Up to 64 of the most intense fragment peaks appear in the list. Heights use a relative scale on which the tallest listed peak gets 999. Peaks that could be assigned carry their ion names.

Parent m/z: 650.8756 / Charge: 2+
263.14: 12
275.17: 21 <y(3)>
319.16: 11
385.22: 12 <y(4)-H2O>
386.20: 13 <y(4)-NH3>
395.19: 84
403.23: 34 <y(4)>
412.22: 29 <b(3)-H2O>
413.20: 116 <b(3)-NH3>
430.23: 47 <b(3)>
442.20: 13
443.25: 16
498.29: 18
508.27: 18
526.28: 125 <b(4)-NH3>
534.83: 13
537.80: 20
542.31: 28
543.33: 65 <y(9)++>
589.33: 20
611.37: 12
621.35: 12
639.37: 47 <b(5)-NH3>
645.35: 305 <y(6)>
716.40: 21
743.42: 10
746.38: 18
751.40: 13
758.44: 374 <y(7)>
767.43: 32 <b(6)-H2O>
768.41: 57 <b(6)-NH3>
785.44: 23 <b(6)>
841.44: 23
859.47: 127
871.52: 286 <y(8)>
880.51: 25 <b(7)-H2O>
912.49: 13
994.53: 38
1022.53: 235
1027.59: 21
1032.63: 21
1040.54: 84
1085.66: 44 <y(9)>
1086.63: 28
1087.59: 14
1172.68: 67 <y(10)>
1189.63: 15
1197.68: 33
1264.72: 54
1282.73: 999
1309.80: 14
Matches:
  QSK(hib)LLELQAGK (90%)
Calculated monoisotopic mass: 1299.7398 Da | Mass error: -2.4 ppm | Intensity explained: 46% | Bonds covered: 8 of 10 | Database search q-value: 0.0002 | Protein match: Glucosidase 2 subunit beta (Prkcsh, O08795) | Taxon: Mus musculus | Neutral mass: 1299.737 Da | Residues the ladder does not order: A9-K11

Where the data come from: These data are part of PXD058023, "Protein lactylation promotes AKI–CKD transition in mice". Material from Mus musculus was analysed. Sample details: material: kidney. The proteins had been digested by trypsin. Analysis was carried out on timsTOF Pro. These are deconvoluted peaks, so an ion of higher charge, the precursor included, can appear at its 1+ m/z.